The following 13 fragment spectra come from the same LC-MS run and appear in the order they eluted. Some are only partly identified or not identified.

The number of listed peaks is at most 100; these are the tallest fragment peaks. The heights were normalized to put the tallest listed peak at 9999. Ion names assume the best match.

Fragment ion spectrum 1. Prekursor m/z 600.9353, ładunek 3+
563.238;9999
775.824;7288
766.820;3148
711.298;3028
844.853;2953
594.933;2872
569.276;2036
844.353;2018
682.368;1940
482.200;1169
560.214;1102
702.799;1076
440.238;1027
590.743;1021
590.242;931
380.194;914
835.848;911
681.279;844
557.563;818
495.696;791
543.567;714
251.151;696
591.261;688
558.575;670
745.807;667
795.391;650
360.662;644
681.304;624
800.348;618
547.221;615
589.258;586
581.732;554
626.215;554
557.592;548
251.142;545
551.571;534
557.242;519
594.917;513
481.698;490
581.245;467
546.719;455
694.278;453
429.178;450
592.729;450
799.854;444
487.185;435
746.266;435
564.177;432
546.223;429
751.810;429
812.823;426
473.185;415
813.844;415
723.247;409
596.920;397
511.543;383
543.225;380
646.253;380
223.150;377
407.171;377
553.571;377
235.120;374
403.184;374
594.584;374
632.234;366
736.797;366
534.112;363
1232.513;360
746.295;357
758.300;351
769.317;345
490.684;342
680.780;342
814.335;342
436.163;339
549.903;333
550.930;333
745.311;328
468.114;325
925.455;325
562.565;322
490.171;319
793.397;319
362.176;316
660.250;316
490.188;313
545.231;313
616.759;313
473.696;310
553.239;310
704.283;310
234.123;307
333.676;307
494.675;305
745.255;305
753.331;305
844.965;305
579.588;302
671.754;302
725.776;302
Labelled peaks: [(440.238, "y3+ +QHR"), (569.276, "y4+ +E"), (682.368, "y5+ +L"), (925.455, "y7+ +NE"), (546.719, "y8++ +E(k)"), (590.242, "y9++ +S"), (711.298, "y11++ +LE"), (775.824, "y12++ +E"), (844.353, "y13++ +H"), (563.238, "y13+++"), (251.151, "b2+ +IH"), (380.194, "b3+ +E"), (495.696, "b8++"), (560.214, "b9++ +E"), (1232.513, "b10+ +L"), (616.759, "b10++"), (681.279, "b11++ +E"), (745.311, "b12++ +Q"), (813.844, "b13++ +H"), (793.397, "y6-H2O+"), (581.245, "y9-H2O++"), (581.732, "y9-NH3++"), (646.253, "y10-NH3++"), (702.799, "y11-NH3++"), (766.820, "y12-H2O++"), (835.848, "y13-NH3++"), (362.176, "b3-H2O+"), (487.185, "b8-NH3++"), (736.797, "b12-NH3++"), (594.933, "prec-H2O+++"), (547.221, "y8++ 13C"), (590.743, "y9++ 13C"), (844.853, "y13++ 13C")]
Top hit: IHELESENELEQHR with a potassium ion in place of a proton (+37.956 Da) (unlocalised) 90%

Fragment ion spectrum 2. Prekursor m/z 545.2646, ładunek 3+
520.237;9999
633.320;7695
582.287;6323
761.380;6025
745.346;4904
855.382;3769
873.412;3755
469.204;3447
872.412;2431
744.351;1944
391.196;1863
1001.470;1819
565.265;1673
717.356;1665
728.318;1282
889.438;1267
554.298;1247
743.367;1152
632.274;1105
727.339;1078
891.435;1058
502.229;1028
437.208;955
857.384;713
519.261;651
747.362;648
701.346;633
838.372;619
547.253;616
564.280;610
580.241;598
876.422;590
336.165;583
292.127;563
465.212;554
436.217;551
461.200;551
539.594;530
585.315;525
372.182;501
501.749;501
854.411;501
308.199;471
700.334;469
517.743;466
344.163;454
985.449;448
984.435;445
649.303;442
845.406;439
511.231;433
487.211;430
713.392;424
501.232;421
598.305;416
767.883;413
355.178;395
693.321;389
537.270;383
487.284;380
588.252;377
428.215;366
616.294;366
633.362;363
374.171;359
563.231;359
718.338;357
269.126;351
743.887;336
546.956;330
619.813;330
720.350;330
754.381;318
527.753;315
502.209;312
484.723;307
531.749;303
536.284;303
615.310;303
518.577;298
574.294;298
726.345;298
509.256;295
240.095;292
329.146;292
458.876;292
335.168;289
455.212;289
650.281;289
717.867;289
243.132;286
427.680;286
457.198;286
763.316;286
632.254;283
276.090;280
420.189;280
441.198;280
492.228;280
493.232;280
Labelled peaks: [(391.196, "y3+ +SER"), (520.237, "y4+ +E"), (633.320, "y5+ +L"), (761.380, "y6+ +Q"), (889.438, "y7+ +Q"), (469.204, "b4+"), (582.287, "b5+ +I"), (745.346, "b6+ +Y"), (873.412, "b7+ +Q"), (437.208, "b7++"), (1001.470, "b8+ +Q"), (501.232, "b8++"), (374.171, "y3-NH3+"), (502.229, "y4-H2O+"), (615.310, "y5-H2O+"), (616.294, "y5-NH3+"), (743.367, "y6-H2O+"), (744.351, "y6-NH3+"), (372.182, "y6-H2O++"), (872.412, "y7-NH3+"), (436.217, "y7-H2O++"), (517.743, "y8-H2O++"), (574.294, "y9-H2O++"), (336.165, "b3-H2O+"), (564.280, "b5-H2O+"), (565.265, "b5-NH3+"), (727.339, "b6-H2O+"), (728.318, "b6-NH3+"), (984.435, "b8-NH3+"), (492.228, "b8-H2O++"), (717.356, "a6+"), (539.594, "prec-NH3+++"), (243.132, "internal LE"), (292.127, "internal YQ"), (420.189, "internal YQQ")]
Top hit: E(-h2o)KNDIYQQLESER 45%; EKND(-h2o)IYQQLESER 20%; EKND(-h2o)LYQQLESER 20%; something unlisted 15%

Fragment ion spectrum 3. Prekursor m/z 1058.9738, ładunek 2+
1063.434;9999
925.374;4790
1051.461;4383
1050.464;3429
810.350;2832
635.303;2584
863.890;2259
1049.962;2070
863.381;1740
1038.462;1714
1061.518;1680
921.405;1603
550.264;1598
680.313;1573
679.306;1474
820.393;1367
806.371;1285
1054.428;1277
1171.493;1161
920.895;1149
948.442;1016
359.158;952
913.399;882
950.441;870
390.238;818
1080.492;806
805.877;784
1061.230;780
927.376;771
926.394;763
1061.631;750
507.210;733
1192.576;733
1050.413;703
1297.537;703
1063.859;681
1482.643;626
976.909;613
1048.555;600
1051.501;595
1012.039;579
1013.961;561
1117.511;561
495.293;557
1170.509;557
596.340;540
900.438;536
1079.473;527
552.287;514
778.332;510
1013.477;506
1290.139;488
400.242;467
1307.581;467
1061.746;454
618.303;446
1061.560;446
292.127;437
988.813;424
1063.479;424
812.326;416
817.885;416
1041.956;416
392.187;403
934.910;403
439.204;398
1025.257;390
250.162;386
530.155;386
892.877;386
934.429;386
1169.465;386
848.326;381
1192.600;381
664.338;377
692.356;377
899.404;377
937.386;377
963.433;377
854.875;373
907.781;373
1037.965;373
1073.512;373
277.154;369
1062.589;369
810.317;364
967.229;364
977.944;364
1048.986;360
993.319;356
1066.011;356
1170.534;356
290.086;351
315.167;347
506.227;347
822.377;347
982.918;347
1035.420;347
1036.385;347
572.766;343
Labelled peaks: nothing assigned
Top hit: not identified

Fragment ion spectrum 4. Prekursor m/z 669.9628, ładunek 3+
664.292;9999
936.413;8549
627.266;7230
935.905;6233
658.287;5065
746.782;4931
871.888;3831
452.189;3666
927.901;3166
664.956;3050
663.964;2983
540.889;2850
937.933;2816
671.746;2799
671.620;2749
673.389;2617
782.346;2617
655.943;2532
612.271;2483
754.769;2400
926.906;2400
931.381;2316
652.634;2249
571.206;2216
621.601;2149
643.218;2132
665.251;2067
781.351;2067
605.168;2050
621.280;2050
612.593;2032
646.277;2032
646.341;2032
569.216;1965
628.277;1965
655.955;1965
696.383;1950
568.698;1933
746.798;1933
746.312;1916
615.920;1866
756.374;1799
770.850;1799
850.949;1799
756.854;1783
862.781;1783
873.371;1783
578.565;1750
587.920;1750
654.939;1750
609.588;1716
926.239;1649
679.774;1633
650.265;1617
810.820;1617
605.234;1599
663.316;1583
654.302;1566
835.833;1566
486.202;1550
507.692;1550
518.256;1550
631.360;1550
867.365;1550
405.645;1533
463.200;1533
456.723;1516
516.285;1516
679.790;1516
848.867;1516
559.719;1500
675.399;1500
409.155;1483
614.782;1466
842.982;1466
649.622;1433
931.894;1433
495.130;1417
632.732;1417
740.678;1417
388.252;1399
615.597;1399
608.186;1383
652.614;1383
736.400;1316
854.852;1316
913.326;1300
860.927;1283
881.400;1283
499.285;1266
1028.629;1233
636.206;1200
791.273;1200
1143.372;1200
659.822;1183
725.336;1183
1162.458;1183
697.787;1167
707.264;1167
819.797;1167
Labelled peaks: [(388.252, "y3+ +LQK"), (871.888, "y15++"), (935.905, "y16++ +Q"), (452.189, "b4+"), (781.351, "b7+ +VTE"), (568.698, "b10++ +MGE(ca)"), (632.732, "b11++ +Q"), (746.782, "b13++ +ID"), (810.820, "b14++ +Q"), (867.365, "b15++ +L"), (931.381, "b16++ +Q"), (499.285, "y4-NH3+"), (926.906, "y16-H2O++"), (663.964, "prec-H2O+++"), (664.292, "prec-NH3+++"), (936.413, "y16++ 13C")]
Top hit: HQDAVTEMGEQIDQLQK with a calcium ion in place of two protons (+37.947 Da) (unlocalised) 90%

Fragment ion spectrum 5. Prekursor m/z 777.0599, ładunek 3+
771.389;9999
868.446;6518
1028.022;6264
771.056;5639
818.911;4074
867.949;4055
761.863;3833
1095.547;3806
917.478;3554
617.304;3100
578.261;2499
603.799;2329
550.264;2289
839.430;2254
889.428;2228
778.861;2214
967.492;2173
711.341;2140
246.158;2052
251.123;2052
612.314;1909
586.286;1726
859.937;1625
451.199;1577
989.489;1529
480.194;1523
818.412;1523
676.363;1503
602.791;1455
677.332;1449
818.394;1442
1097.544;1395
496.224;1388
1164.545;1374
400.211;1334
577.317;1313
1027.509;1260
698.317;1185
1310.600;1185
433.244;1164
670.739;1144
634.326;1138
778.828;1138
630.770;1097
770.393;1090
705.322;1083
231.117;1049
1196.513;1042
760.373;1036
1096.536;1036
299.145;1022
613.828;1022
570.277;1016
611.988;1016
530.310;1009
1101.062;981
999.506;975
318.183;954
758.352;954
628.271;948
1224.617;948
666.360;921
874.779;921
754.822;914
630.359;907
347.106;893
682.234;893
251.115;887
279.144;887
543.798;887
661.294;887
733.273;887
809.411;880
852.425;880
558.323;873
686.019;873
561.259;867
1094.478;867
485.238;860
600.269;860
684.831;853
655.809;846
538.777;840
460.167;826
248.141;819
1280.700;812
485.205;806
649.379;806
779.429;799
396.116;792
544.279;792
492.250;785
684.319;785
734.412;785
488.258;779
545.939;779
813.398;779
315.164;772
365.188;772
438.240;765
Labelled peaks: [(246.158, "y2+ +AR"), (561.259, "y4+ +E(cam)E"), (698.317, "y5+ +H"), (1096.536, "y9+"), (617.304, "y10++ +H"), (711.341, "y12++ +TS"), (761.863, "y13++ +T"), (818.412, "y14++ +L"), (867.949, "y15++ +V"), (917.478, "y16++ +V"), (1027.509, "y18++ +GY"), (1101.062, "y19++ +F"), (496.224, "b4+"), (809.411, "y14-H2O++"), (578.261, "b5-NH3+"), (677.332, "b6-NH3+"), (248.141, "a2+"), (771.056, "prec-H2O+++"), (771.389, "prec-NH3+++"), (868.446, "y15++ 13C"), (1097.544, "y9+ 13C")]
Top hit: QFGYVVLTTSHGILDHE(cam)EAR 25%; QFGYVVLTTSHGILDHEE(cam)AR 25%; QFGYVVLTTSHGILDH(cam)EEAR 20%; something unlisted 30%
The doubt is over which residue is modified.

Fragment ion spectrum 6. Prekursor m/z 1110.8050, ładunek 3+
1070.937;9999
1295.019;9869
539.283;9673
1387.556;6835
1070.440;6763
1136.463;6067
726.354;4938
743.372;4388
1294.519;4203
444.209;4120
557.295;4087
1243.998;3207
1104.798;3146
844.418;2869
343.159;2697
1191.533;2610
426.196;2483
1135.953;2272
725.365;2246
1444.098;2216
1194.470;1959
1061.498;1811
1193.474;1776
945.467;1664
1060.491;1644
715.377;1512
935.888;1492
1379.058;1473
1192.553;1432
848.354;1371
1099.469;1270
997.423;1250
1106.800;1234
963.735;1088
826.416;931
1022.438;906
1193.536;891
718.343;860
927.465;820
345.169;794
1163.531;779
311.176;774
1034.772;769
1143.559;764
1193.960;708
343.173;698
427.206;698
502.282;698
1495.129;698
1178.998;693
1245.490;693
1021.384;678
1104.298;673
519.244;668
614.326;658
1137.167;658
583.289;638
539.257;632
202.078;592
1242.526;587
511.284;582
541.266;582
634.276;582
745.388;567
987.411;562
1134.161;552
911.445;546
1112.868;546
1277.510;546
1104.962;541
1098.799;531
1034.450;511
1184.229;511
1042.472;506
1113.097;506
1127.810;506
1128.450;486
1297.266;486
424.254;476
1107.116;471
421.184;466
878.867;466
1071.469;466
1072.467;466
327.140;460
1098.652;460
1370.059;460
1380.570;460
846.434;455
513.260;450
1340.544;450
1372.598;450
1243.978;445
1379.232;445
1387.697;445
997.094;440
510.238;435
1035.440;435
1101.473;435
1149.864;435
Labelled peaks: [(519.244, "y4+"), (634.276, "y5+ +D"), (848.354, "y7+ +DV"), (878.867, "y15++"), (935.888, "y16++ +N"), (1070.440, "y19++ +PGD"), (1135.953, "y20++ +M"), (1193.474, "y21++ +D"), (1243.998, "y22++ +T"), (1294.519, "y23++ +T"), (1387.556, "y24++ +W"), (1444.098, "y25++ +L"), (1034.450, "y27+++ +LT"), (1072.467, "y28+++ +N"), (343.159, "b3+ +DNL"), (444.209, "b4+ +T"), (557.295, "b5+ +L"), (743.372, "b6+ +W"), (844.418, "b7+ +T"), (945.467, "b8+ +T"), (1060.491, "b9+ +D"), (1191.533, "b10+ +M"), (1128.450, "b20++"), (1379.058, "y24-NH3++"), (426.196, "b4-H2O+"), (539.283, "b5-H2O+"), (725.365, "b6-H2O+"), (726.354, "b6-NH3+"), (826.416, "b7-H2O+"), (927.465, "b8-H2O+"), (1042.472, "b9-H2O+"), (997.423, "b18-H2O++"), (1340.544, "b24-NH3++"), (202.078, "a2+"), (715.377, "a6+"), (1104.798, "prec-H2O+++"), (1061.498, "b9+ 13C"), (1070.937, "y19++ 13C"), (1136.463, "y20++ 13C"), (1295.019, "y23++ 13C")]
Top hit: DNLTLWTTDMPGDNDNAHN(deam)EVQDVDDEQK 40%; DNLTLWTTDMPGDNDN(deam)AHNEVQDVDDEQK 35%; DNLTLWTTDMPGDNDNAHNEVQ(deam)DVDDEQK 15%; DNLTLWTTDMPGDN(deam)DNAHNEVQDVDDEQK 5%
The doubt is over which residue is modified.

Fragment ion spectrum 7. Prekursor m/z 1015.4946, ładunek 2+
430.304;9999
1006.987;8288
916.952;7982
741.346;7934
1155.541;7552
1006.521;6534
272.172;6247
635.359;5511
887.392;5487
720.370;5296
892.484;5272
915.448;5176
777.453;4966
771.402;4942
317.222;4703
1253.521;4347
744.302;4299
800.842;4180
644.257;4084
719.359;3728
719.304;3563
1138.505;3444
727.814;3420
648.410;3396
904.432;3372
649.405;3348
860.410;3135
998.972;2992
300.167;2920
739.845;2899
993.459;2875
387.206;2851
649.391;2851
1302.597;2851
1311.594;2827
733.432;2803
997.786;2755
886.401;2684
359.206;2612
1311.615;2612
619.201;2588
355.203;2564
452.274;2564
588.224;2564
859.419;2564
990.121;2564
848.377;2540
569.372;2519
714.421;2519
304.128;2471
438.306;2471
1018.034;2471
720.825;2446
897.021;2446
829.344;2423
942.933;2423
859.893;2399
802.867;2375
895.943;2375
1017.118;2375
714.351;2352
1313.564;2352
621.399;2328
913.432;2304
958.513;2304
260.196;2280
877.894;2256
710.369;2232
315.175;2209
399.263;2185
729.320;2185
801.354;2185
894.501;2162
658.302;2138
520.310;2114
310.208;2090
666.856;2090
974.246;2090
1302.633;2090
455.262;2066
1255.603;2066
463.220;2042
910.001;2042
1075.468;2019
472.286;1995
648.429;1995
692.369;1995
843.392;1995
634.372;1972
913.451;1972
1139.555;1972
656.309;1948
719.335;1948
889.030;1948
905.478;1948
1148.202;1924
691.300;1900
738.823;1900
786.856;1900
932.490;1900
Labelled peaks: nothing assigned
Top hit: none found

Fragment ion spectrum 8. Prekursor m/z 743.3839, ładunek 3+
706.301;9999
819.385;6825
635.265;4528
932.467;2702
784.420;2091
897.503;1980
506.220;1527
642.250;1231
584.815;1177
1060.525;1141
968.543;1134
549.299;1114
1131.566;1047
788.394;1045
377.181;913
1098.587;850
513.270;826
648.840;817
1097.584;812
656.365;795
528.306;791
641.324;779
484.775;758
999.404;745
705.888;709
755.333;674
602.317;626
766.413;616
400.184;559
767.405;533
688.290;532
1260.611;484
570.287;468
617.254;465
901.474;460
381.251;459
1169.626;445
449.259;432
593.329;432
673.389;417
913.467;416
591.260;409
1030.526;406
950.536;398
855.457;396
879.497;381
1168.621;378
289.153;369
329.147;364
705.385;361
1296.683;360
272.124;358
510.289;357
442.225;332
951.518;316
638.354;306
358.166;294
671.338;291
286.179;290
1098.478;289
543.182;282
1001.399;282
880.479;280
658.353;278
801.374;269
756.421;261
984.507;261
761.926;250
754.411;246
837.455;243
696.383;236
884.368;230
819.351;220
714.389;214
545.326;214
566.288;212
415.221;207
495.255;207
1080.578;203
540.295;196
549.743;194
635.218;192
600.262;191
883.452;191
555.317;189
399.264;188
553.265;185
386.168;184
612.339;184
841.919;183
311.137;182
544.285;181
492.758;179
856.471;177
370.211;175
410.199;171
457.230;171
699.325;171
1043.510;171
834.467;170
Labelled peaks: nothing assigned
Top hit: unidentified

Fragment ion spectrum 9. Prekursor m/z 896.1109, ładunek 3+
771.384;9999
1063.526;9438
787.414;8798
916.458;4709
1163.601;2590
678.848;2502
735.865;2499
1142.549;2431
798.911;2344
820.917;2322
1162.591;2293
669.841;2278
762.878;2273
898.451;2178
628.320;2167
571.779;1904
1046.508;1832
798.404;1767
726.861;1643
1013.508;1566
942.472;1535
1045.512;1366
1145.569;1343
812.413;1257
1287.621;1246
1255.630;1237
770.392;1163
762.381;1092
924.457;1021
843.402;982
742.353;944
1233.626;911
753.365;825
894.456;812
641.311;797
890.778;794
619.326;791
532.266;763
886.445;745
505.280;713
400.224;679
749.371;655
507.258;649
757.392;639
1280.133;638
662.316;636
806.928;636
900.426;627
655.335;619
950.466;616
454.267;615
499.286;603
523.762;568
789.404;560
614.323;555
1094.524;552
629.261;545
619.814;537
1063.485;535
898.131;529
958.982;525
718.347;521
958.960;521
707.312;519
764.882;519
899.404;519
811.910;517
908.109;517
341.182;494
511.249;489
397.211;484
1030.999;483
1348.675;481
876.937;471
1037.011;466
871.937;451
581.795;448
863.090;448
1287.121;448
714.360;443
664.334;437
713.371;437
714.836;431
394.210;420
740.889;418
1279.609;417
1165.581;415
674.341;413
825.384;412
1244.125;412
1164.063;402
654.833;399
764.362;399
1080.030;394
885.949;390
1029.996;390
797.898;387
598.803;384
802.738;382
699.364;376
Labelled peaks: [(505.280, "y4+"), (619.326, "y5+ +N"), (787.414, "y7+ +PA"), (394.210, "y7++"), (916.458, "y8+ +E"), (1063.526, "y9+ +F"), (532.266, "y9++"), (1162.591, "y10+ +V"), (581.795, "y10++"), (1233.626, "y11+ +A"), (629.261, "b5+"), (742.353, "b6+ +L"), (843.402, "b7+ +T"), (942.472, "b8+ +V"), (1013.508, "b9+ +A"), (507.258, "b9++"), (1142.549, "b10+ +E"), (571.779, "b10++"), (1255.630, "b11+ +I"), (628.320, "b11++"), (678.848, "b12++ +T"), (762.878, "b14++ +N(-nh3)A"), (812.413, "b15++ +V"), (885.949, "b16++ +F"), (950.466, "b17++ +E"), (770.392, "y7-NH3+"), (898.451, "y8-H2O+"), (1045.512, "y9-H2O+"), (1046.508, "y9-NH3+"), (523.762, "y9-NH3++"), (1145.569, "y10-NH3+"), (825.384, "b7-H2O+"), (924.457, "b8-H2O+"), (619.814, "b11-NH3++"), (669.841, "b12-H2O++"), (718.347, "b13-H2O++"), (876.937, "b16-H2O++"), (714.360, "a6+"), (641.311, "internal PANQMV"), (886.445, "b16++ 13C"), (1163.601, "y10+ 13C")]
Top hit: AYHEQLTVAEITN(-nh3)AVFEPANQMVK 65%; something unlisted 35%

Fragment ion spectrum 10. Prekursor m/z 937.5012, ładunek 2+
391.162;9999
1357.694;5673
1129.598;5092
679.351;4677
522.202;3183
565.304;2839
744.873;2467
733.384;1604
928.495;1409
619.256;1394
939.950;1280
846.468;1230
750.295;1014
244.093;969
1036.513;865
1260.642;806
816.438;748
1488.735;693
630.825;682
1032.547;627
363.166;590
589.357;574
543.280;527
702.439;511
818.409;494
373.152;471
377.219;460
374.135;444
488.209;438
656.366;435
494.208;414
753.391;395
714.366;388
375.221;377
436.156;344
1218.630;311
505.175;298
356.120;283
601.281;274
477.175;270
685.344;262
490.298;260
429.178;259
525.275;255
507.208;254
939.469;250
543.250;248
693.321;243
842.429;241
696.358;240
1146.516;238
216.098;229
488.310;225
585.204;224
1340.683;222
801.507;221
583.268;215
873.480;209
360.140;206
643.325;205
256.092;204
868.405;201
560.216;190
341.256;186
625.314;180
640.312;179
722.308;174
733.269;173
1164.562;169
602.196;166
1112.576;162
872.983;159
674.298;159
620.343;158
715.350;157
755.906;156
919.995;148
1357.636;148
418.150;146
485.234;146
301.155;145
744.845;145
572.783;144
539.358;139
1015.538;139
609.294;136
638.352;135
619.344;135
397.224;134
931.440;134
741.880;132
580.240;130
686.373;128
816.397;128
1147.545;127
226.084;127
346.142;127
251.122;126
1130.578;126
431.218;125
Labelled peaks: nothing assigned
Top hit: no reliable match

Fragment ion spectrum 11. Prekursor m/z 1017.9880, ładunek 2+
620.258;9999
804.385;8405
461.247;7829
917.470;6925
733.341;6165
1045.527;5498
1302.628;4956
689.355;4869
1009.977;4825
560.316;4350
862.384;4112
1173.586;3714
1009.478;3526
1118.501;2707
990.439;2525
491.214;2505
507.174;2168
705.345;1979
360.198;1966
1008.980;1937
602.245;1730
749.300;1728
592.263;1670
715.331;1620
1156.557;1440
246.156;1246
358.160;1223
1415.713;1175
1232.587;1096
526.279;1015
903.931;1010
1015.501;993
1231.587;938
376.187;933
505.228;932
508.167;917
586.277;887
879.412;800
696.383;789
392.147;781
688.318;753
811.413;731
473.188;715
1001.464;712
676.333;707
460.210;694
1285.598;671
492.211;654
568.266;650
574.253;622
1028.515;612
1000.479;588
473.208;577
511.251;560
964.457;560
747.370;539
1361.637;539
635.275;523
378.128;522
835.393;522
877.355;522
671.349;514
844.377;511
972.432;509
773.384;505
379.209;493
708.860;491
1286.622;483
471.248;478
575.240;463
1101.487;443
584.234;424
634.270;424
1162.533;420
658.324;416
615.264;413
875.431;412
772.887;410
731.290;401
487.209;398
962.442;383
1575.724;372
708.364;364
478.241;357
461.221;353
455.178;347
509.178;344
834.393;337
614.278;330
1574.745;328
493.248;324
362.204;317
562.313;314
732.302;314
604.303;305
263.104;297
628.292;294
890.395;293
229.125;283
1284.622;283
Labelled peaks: nothing assigned
Top hit: no confident match

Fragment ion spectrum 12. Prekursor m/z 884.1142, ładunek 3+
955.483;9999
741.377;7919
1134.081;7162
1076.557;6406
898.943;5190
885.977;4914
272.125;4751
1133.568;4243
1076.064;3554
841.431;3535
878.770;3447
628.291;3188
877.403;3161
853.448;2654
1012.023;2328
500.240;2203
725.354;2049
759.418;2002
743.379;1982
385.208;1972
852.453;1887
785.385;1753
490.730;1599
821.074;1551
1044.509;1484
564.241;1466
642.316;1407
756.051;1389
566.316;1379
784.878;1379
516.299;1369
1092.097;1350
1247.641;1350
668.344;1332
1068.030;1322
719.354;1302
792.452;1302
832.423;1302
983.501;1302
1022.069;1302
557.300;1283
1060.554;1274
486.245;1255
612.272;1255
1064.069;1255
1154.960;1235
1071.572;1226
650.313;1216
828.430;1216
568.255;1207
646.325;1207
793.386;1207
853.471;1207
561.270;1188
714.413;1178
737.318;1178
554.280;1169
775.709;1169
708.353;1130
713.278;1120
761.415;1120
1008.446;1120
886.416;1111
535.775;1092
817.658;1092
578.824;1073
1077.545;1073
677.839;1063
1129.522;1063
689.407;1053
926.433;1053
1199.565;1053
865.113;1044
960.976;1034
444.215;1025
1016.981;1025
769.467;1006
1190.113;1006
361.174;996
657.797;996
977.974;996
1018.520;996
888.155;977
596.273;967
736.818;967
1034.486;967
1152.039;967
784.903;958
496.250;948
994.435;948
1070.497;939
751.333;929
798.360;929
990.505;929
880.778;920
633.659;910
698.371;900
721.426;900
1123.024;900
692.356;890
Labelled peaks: [(642.316, "y4+"), (852.453, "y6+ +PL"), (983.501, "y7+ +M"), (784.878, "y12++"), (841.431, "y13++ +L"), (898.943, "y14++ +D"), (955.483, "y15++ +L"), (1012.023, "y16++ +L"), (1076.064, "y17++ +Q"), (1133.568, "y18++ +D"), (1190.113, "y19++ +L"), (1247.641, "y20++ +D"), (865.113, "y21+++ +V"), (272.125, "b3+ +GVD"), (385.208, "b4+ +L"), (500.240, "b5+ +D"), (628.291, "b6+ +Q"), (741.377, "b7+ +L"), (668.344, "y10-H2O++"), (719.354, "y11-NH3++"), (832.423, "y13-H2O++"), (785.385, "y12++ 13C"), (1076.557, "y17++ 13C")]
Top hit: GVDLDQLLDLNTEQLMPLLH(cam)C(cam)R 65%; GVDLDQLLDLNTEQLMPLIH(cam)C(cam)R 10%; something unlisted 25%
Mass alone cannot separate the I and L versions.

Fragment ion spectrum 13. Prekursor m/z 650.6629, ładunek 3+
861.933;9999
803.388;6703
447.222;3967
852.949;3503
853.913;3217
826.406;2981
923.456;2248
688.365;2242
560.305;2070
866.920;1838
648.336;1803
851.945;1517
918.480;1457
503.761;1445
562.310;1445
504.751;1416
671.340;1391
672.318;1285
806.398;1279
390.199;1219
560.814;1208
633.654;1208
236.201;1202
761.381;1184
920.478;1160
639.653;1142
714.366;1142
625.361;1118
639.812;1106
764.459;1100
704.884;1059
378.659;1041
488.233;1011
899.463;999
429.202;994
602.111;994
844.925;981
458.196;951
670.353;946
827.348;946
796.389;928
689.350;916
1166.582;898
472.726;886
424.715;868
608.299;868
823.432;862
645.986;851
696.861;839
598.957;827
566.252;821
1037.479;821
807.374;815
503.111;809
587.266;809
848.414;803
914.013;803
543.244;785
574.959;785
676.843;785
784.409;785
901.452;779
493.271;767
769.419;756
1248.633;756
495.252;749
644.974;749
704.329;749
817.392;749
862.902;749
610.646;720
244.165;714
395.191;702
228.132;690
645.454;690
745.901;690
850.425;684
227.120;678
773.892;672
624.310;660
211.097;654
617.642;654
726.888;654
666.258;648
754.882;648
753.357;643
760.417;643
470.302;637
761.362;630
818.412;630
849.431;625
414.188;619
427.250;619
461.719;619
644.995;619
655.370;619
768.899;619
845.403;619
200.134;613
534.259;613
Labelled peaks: [(390.199, "y4+"), (447.222, "y5+ +G"), (560.305, "y6+ +L"), (688.365, "y7+ +Q"), (1166.582, "y11+"), (768.899, "y14++ +EIK"), (826.406, "y15++ +D"), (861.933, "y16++ +A"), (574.959, "y16+++"), (918.480, "y17++ +L"), (228.132, "b2+ +NL"), (543.244, "b5+ +ADE"), (784.409, "b7+ +IK"), (899.463, "b8+ +D"), (845.403, "b15++"), (429.202, "y5-H2O+"), (670.353, "y7-H2O+"), (671.340, "y7-NH3+"), (807.374, "y8-H2O+"), (817.392, "y15-H2O++"), (644.995, "prec-NH3+++"), (470.302, "internal IKDL")]
Top hit: NLADEIKDLIDQLGEGGK plus a sodium ion in place of a proton (+21.982 Da), site not determined 90%

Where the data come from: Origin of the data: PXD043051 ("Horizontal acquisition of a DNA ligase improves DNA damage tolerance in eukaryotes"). Origin (species): Adineta vaga. The sample: material: whole animal soluble protein extract. Digestion enzyme: trypsin. Acquired on timsTOF Pro.